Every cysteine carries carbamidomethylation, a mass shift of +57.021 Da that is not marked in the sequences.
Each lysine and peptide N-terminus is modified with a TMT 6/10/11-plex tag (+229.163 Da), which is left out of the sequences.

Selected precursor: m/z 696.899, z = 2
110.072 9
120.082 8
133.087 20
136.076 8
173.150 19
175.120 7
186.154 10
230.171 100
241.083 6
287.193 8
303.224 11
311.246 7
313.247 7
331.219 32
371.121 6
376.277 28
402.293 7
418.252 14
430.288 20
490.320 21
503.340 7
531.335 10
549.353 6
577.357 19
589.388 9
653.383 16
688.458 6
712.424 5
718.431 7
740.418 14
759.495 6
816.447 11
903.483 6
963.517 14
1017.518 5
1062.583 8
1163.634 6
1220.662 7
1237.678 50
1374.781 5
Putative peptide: TVFYYNK
Chance of being right: 99%
Other candidates: -
Modified residues: only the fixed ones; Molecular formula: C62[13C]8H103N11[15N]2O16; Monoisotopic mass: 1391.7855 Da; Matched intensity: 59%; From protein: sn-glycerol-3-phosphate-binding periplasmic protein UgpB (ugpB, Q0K995); Protein's organism: Cupriavidus necator; Order taken from the database: none
Peak assignments: 376.28 y1; 490.32 y2; 653.38 y3; 816.45 y4; 963.52 y5; 1062.58 y6; 331.22 b1; 430.29 b2; 577.36 b3; 740.42 b4; 903.48 b5; 1017.52 b6; 303.22 a1; 402.29 a2; 712.42 a4; 120.08 imm. F; 136.08 imm. Y; 230.17 cleaved tag

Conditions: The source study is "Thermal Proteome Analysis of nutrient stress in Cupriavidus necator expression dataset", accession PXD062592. The material is from Cupriavidus necator H16. Sample conditions: strain: H16; material: cells. Protease: trypsin. Instrument = Q Exactive. Note that fragments of known charge are reported as if singly charged.